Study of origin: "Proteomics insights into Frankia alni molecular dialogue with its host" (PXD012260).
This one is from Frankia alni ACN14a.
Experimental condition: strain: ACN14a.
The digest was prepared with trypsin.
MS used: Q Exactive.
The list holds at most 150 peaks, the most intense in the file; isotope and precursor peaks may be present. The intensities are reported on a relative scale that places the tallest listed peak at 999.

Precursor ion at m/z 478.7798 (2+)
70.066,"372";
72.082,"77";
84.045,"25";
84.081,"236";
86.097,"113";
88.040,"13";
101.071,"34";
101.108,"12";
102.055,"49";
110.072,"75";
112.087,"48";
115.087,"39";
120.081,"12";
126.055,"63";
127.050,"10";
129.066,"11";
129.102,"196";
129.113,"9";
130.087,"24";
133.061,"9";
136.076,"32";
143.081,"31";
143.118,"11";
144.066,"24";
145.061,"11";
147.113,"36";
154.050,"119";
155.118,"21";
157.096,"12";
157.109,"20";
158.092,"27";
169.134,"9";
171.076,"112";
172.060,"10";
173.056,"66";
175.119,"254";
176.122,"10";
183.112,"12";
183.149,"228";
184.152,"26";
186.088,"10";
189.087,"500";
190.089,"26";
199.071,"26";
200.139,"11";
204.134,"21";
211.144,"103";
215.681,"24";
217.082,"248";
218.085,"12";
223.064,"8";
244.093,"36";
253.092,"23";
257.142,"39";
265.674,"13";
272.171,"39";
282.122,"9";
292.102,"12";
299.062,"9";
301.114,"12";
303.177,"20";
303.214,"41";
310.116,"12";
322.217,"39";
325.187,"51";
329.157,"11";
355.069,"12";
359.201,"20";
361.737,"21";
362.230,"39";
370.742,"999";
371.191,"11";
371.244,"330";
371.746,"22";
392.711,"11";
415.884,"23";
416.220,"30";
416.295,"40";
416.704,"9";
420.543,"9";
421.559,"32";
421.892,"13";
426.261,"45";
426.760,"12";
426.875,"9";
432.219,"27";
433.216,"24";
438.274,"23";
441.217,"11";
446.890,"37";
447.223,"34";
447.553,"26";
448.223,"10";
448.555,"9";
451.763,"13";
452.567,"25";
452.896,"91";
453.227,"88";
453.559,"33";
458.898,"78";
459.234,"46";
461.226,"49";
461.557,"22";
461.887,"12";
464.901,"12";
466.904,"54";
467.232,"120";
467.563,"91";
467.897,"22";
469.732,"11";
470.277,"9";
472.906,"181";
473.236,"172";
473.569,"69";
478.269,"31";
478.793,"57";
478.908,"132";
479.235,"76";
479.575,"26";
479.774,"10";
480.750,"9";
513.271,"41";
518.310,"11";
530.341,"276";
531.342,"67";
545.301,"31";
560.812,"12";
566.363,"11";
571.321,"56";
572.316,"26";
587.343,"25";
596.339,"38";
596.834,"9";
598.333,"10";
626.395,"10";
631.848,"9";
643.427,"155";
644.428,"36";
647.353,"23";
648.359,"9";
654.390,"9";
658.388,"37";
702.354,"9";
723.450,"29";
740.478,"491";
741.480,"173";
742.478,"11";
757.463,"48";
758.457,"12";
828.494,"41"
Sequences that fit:
* SEPLNLKR (confidence 99%)
Modified residues: none
Molecular formula: C41H73N13O13
Calculated mass: 955.5451 Da
Mass error: -0.0 ppm
Bonds covered: 6 of 7
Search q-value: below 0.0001
Protein match: Inosine-5'-monophosphate dehydrogenase (FRAAL1140, Q0RRL4)
Organism: Frankia alni
Order taken from the database: S1-E2
Identified fragments: immonium P 70.066; immonium E-18 84.045; immonium K-17 84.081; immonium L/I 86.097; immonium K 101.108; immonium E 102.055; immonium R-17 112.087; immonium R 129.113; y1-18 157.109; y1-17 158.092; y1 175.119; y1 M+1 176.122; internal-PL-28 183.149; internal-PL-28 M+1 184.152; a2 189.087; a2 M+1 190.089; b2-18 199.071; internal-PL 211.144; b2 217.082; b2 M+1 218.085; y4^2 265.674; y2 303.214; y5^2 322.217; internal-PLN 325.187; y6-17^2 362.230; y6^2 370.742; y6^2 M+1 371.244; y6^2 M+2 371.746; y3 416.295; y7-18^2 426.261; y7-18^2 M+1 426.760; internal-PLNL 438.274; y4 530.341; y4 M+1 531.342; internal-PLNLK 566.363; y5-17 626.395; y5 643.427; y5 M+1 644.428; y6-17 723.450; y6 740.478; y6 M+1 741.480; y6 M+2 742.478